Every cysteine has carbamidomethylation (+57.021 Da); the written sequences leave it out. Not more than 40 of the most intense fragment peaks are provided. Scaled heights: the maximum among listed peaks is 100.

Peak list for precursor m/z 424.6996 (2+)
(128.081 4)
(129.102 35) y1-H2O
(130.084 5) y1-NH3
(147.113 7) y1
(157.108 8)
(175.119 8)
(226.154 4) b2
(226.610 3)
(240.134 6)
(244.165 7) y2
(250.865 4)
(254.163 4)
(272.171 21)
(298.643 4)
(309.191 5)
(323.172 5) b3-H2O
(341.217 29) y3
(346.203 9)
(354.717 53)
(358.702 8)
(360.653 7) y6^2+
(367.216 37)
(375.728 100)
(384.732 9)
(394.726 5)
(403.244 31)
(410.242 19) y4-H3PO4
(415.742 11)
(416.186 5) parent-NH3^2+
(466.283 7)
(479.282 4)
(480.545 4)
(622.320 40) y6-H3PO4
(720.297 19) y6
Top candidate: KPDS(+79.97)PPK
Posterior probability: 99%
Alternative assignments: none close
Molecular formula: C34H58N9O14P
Calculated mass: 847.3841 Da
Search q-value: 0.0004
Source protein: Remodeling and spacing factor 1 (RSF1, Q96T23)
Measured neutral mass: 847.385 Da
Order taken from the database: D3-S4

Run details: The biological material was derived from Homo sapiens. The sample: material: cancer cell line. Enzyme: trypsin. The mass spectrometer used for acquisition was Q Exactive Plus.